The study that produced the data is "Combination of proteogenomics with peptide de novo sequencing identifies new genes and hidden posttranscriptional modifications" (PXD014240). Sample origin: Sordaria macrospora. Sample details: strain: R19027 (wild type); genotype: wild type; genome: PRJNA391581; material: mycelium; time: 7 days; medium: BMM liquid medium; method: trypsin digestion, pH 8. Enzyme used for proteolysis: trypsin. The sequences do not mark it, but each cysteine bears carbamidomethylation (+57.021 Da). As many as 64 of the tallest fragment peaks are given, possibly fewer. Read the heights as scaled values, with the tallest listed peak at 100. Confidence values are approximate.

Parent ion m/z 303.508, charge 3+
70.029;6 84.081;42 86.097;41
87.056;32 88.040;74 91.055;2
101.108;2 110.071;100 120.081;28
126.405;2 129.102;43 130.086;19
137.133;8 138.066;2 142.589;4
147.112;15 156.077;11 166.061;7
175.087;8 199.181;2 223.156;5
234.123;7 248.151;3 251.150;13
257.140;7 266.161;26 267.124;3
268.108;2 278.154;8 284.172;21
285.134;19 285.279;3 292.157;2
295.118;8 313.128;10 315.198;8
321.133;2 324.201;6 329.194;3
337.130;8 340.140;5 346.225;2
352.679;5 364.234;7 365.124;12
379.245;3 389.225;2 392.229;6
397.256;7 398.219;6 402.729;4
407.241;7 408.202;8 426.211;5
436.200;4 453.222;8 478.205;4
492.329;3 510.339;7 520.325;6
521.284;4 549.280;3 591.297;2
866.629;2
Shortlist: {"NFHLIHK": 0.98}
Modifications: none | Chemical formula: C43H65N13O9 | Monoisotopic mass: 907.5028 Da | Explained intensity: 57% | Backbone bonds with an ion: 5 of 6 | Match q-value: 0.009 | Protein's organism: Sordaria macrospora | Measured neutral mass: 907.502 Da
Assignments:
mz,ion
147.112,y1
284.172,y2
142.589,y2^2
397.256,y3
510.339,y4
324.201,y5^2
129.102,y1-H2O
130.086,y1-NH3
266.161,y2-H2O
379.245,y3-H2O
492.329,y4-H2O
389.225,y6-NH3^2
87.056,a1
234.123,a2
364.234,int. HLI
398.219,int. FHL
84.081,imm. K-NH3
86.097,imm. L/I
101.108,imm. K
110.071,imm. H
120.081,imm. F